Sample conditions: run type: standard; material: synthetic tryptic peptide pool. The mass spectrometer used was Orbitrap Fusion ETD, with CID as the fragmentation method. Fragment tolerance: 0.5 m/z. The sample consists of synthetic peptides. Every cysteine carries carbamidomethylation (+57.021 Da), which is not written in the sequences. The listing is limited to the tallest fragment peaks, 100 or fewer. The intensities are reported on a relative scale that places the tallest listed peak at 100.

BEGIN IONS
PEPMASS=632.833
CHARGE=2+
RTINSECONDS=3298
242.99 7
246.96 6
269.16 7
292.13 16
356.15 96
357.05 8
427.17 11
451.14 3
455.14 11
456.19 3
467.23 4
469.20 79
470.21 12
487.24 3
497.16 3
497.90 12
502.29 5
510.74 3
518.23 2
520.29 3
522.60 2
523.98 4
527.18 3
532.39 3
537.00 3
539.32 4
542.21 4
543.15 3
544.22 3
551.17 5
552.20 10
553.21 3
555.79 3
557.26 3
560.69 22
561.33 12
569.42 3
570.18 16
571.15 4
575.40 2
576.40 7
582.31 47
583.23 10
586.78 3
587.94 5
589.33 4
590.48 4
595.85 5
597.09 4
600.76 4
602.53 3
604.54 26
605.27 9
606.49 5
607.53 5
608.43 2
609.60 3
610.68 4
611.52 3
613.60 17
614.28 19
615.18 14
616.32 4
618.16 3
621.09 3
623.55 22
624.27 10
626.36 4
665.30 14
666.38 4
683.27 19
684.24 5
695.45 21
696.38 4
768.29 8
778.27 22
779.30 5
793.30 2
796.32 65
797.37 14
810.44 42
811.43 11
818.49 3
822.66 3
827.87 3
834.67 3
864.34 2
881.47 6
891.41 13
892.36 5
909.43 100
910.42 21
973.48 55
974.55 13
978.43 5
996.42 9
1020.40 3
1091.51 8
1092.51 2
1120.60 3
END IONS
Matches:
1) SGFYDLLISIH (0.99)
Modified residues: none
Formula: C60H89N13O17
Theoretical neutral mass: 1263.6499 Da
Matched intensity: 72%
Cleavages seen: 8 of 10
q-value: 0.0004
Precursor neutral mass: 1263.651 Da
Stretches of unproven order: S1-G2, I10-H11
Fragment ions: y2 at 269.16 | b3 at 292.13 | y3 at 356.15 | y3 isotope at 357.05 | a4 at 427.17 | b4 at 455.14 | b4 isotope at 456.19 | y4 at 469.20 | y4 isotope at 470.21 | a5 at 542.21 | b5-18 at 552.20 | b5-18 isotope at 553.21 | y9^2 at 560.69 | b5 at 570.18 | b5 isotope at 571.15 | y5 at 582.31 | y5 isotope at 583.23 | b6-18 at 665.30 | b6-18 isotope at 666.38 | b6 at 683.27 | b6 isotope at 684.24 | y6 at 695.45 | y6 isotope at 696.38 | b7-18 at 778.27 | b7-18 isotope at 779.30 | b7 at 796.32 | b7 isotope at 797.37 | y7 at 810.44 | y7 isotope at 811.43 | a8 at 881.47 | b8-18 at 891.41 | b8-18 isotope at 892.36 | b8 at 909.43 | b8 isotope at 910.42 | y8 at 973.48 | y8 isotope at 974.55 | b9-18 at 978.43 | b9 at 996.42 | b10-18 at 1091.51 | b10-18 isotope at 1092.51 | y9 at 1120.60